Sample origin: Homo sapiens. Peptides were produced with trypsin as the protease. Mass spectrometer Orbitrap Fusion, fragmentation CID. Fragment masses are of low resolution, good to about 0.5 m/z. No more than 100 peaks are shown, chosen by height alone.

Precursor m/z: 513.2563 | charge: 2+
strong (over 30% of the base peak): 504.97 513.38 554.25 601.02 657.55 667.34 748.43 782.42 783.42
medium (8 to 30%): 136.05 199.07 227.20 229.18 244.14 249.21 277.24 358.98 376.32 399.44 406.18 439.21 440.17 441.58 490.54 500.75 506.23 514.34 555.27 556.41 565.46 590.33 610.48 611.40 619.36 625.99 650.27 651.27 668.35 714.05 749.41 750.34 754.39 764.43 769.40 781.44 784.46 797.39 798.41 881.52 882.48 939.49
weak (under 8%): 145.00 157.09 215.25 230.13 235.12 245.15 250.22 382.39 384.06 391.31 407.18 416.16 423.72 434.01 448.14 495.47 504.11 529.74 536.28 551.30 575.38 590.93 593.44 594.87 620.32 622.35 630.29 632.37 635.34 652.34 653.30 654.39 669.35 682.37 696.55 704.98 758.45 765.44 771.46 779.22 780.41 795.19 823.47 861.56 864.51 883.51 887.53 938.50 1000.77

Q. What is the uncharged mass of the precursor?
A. 1024.498 Da; that is (m/z − 1.00728) times 2.

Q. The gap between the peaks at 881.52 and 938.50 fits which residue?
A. The residue matching the gap of 56.98 is glycine (G), residue mass 57.02.

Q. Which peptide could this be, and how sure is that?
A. SGVDGPHFPL (0.99)

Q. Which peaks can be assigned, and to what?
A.
229.18  y2
376.32  y3
610.48  y5
667.34  y6
782.42  y7
881.52  y8
938.50  y9
145.00  b2
244.14  b3
416.16  b5
650.27  b7
797.39  b8
764.43  y7-H2O
632.37  b7-H2O
622.35  a7
769.40  a8
668.35  y6 isotope

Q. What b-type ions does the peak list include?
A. b2, b3, b5, b7 and b8.